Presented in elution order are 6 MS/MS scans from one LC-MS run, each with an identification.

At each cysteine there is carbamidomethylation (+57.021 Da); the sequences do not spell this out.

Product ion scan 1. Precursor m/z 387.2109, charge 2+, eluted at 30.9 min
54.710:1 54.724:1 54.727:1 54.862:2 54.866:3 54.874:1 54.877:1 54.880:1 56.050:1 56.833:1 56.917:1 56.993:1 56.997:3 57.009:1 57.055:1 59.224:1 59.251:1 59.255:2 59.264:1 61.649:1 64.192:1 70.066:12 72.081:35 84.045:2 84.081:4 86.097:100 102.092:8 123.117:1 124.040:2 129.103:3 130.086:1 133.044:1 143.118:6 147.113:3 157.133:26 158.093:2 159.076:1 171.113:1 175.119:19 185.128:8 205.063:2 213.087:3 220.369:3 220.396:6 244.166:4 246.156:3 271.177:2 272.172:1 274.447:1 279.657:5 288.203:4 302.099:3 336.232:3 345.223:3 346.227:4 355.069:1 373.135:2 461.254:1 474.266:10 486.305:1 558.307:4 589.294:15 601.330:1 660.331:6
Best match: LAEDVAR (probable)
Modifications: none | Protein: alpha-1,2-Mannosidase (Edem1, M9PG98) | Protein positions: 159-165 | Measured neutral mass: 772.407 Da
Fragment annotation: 86.097 = L/I immonium | 72.081 = V immonium | 157.133 = a(2) | 175.119 = y(1) | 589.294 = y(5) | 185.128 = b(2) | 143.118 = int. VA-28 | 660.331 = y(6) | 345.223 = y(3) | 246.156 = y(2) | 84.045 = E-18 immonium | 158.093 = y(1)-17 | 171.113 = int. VA

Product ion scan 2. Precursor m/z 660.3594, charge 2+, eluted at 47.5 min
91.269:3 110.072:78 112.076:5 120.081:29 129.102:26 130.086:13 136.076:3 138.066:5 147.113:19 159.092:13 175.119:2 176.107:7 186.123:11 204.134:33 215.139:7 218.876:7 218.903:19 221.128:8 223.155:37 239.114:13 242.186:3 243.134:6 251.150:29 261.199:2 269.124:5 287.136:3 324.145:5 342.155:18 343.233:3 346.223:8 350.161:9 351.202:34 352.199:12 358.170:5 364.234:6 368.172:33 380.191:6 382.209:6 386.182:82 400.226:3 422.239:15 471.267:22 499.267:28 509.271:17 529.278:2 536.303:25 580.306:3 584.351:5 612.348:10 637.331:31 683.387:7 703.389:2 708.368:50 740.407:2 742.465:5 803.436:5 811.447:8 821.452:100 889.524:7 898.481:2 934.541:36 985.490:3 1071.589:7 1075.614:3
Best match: FTHILAGASAFGK (secure)
Modifications: none | Protein: LD07532p (wal, Q7KLW5) | Protein positions: 114-126 | Measured neutral mass: 1318.704 Da
Fragment annotation: 821.452 = y(9) | 386.182 = b(3) | 110.072 = H immonium | 708.368 = y(8) | 223.155 = int. HI-28 | 934.541 = y(10) | 351.202 = y(3) | 368.172 = b(3)-18 | 204.134 = y(2) | 637.331 = y(7) | 251.150 = int. HI | 120.081 = F immonium | 499.267 = b(4) | 129.102 = y(1)-18 | 536.303 = y(11)^2 | 147.113 = y(1) | 509.271 = y(5) | 422.239 = y(4) | 130.086 = y(1)-17 | 239.114 = int. TH | 352.199 = int. THI | 186.123 = y(2)-18 | 612.348 = b(5) | 221.128 = a(2) | 811.447 = b(8) | 1071.589 = y(11) | 683.387 = b(6) | 364.234 = int. HIL | 803.436 = y(9)-18 | 580.306 = y(6) | 287.136 = int. AGAS | 740.407 = b(7) | 898.481 = b(9)

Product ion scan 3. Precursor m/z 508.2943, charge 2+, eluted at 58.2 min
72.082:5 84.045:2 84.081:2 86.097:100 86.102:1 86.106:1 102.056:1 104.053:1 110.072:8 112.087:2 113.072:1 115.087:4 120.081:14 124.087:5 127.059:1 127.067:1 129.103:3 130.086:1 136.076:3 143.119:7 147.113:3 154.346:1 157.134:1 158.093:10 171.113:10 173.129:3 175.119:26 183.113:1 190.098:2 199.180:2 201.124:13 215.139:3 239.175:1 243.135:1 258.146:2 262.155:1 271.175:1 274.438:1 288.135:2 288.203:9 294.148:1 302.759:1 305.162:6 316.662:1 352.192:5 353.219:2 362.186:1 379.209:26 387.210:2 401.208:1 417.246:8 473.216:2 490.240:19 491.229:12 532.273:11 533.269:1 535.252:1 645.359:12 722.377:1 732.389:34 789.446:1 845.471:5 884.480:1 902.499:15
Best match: LGLSLDELR (secure)
Modifications: none | Measured neutral mass: 1014.574 Da
Fragment annotation: 86.097 = L/I immonium | 732.389 = y(6) | 175.119 = y(1) | 902.499 = y(8) | 201.124 = int. LS | 645.359 = y(5) | 532.273 = y(4) | 158.093 = y(1)-17 | 171.113 = b(2) | 288.203 = y(2) | 417.246 = y(3) | 143.119 = a(2) | 845.471 = y(7) | 173.129 = int. LS-28 | 215.139 = int. EL-28 | 353.219 = b(4)-18 | 258.146 = int. GLS | 84.045 = E-18 immonium | 112.087 = R-17 immonium | 183.113 = int. LS-18 | 243.135 = int. EL | 271.175 = y(2)-17 | 102.056 = E immonium | 884.480 = y(8)-18

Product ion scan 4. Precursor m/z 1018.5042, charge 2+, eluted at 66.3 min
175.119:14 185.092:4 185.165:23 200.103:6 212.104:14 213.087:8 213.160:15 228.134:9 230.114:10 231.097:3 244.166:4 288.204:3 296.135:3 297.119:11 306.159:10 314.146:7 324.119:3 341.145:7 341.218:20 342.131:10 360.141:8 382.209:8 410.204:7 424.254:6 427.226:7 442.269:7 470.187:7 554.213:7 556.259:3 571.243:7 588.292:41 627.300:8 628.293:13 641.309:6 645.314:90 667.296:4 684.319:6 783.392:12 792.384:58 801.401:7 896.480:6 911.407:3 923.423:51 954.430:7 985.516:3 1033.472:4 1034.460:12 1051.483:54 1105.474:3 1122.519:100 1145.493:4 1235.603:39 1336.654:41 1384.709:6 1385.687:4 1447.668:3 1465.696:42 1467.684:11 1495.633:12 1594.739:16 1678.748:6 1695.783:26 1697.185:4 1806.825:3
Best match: LVQTEETLAQMFGPGQMR (secure)
Modifications: none | Measured neutral mass: 2034.994 Da
Fragment annotation: 1122.519 = y(10) | 645.314 = y(6) | 792.384 = y(7) | 1051.483 = y(9) | 923.423 = y(8) | 1465.696 = y(13) | 1336.654 = y(12) | 588.292 = y(5) | 1235.603 = y(11) | 1695.783 = y(15) | 185.165 = a(2) | 341.218 = b(3) | 1594.739 = y(14) | 213.160 = b(2) | 212.104 = int. GPG | 175.119 = y(1) | 628.293 = y(6)-17 | 1034.460 = y(9)-17 | 783.392 = b(7)-18 | 306.159 = y(2) | 230.114 = int. QT | 342.131 = int. TEE-18 | 228.134 = int. VQ | 213.087 = int. TE-18 | 360.141 = int. TEE | 442.269 = b(4) | 801.401 = b(7) | 200.103 = int. AQ | 1678.748 = y(15)-17 | 424.254 = b(4)-18 | 896.480 = b(8)-18 | 985.516 = b(9) | 1806.825 = y(16)-17 | 231.097 = int. TE

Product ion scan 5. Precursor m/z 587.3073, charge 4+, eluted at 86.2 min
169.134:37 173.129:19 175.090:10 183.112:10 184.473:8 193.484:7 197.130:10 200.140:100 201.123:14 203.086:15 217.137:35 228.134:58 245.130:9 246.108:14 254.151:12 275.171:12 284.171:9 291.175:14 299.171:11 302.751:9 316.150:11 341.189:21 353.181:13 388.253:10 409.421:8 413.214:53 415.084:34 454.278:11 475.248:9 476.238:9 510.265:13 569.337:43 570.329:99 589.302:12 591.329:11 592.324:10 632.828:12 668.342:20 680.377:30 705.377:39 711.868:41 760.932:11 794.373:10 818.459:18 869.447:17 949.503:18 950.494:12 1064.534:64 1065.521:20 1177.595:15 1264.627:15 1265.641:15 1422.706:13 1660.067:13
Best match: NIANPVAMISASIDMLNHLGHK (secure)
Modifications: none | Protein: Isocitrate dehydrogenase (NAD(+)) 3 non-catalytic subunit gamma, isoform A (Idh3g, Q8MT18) | Protein positions: 324-345 | Measured neutral mass: 2345.200 Da
Fragment annotation: 200.140 = a(2) | 1064.534 = y(9) | 228.134 = b(2) | 413.214 = b(4) | 711.868 = y(13)^2 | 705.377 = y(6) | 169.134 = int. PV-28 | 217.137 = int. MI-28 | 680.377 = b(7) | 341.189 = y(3) | 1065.521 = b(11)-17 | 668.342 = y(12)^2 | 173.129 = int. IS-28 | 949.503 = y(8) | 818.459 = y(7) | 869.447 = y(16)^2 | 1265.641 = b(13)-17 | 203.086 = int. AM | 1264.627 = y(11) | 1177.595 = y(10) | 246.108 = int. SAS | 201.123 = int. IS | 1422.706 = y(13) | 510.265 = b(5) | 632.828 = y(11)^2 | 589.302 = y(10)^2 | 316.150 = int. SID | 454.278 = y(4) | 299.171 = b(3) | 591.329 = y(5) | 175.090 = int. AM-28 | 794.373 = b(8)-17 | 197.130 = int. PV | 183.112 = int. IS-18 | 245.130 = int. MI | 475.248 = y(8)^2 | 284.171 = y(2)

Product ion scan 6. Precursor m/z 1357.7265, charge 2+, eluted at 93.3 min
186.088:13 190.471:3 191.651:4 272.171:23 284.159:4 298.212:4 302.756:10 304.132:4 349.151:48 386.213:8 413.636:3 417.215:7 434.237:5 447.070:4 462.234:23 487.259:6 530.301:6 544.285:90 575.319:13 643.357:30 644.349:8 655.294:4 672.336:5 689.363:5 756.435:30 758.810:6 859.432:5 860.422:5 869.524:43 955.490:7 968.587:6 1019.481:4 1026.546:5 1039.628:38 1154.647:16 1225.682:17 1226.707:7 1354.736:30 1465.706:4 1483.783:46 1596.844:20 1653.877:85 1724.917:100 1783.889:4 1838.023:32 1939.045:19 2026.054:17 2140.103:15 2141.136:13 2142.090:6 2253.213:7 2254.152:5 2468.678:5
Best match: ANYLLNSTIAGLEEADAVLLVGTNPR (secure)
Modifications: none | Measured neutral mass: 2713.438 Da
Fragment annotation: 1724.917 = y(17) | 544.285 = y(5) | 1653.877 = y(16) | 349.151 = b(3) | 1483.783 = y(14) | 869.524 = y(8) | 1039.628 = y(10) | 1838.023 = y(18) | 756.435 = y(7) | 643.357 = y(6) | 1354.736 = y(13) | 272.171 = y(2) | 462.234 = b(4) | 1596.844 = y(15) | 1939.045 = y(19) | 2026.054 = y(20) | 1225.682 = y(12) | 1154.647 = y(11) | 2140.103 = y(21) | 575.319 = b(5) | 186.088 = b(2) | 386.213 = y(3) | 2253.213 = y(22) | 968.587 = y(9) | 487.259 = y(4) | 672.336 = b(6)-17 | 859.432 = b(8)-18 | 434.237 = a(4) | 689.363 = b(6) | 860.422 = b(8)-17

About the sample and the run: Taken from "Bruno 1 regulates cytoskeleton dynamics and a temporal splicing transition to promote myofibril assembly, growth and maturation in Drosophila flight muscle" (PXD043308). The sample was taken from Drosophila melanogaster. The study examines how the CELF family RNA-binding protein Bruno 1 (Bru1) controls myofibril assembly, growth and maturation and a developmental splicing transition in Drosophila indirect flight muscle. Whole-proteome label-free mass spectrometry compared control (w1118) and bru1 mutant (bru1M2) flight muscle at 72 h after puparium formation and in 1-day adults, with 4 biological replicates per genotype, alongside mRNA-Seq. Experimental condition: material: flight muscle. Peptides were produced with trypsin as the protease. How were the spectra acquired? On Q Exactive HF, using HCD.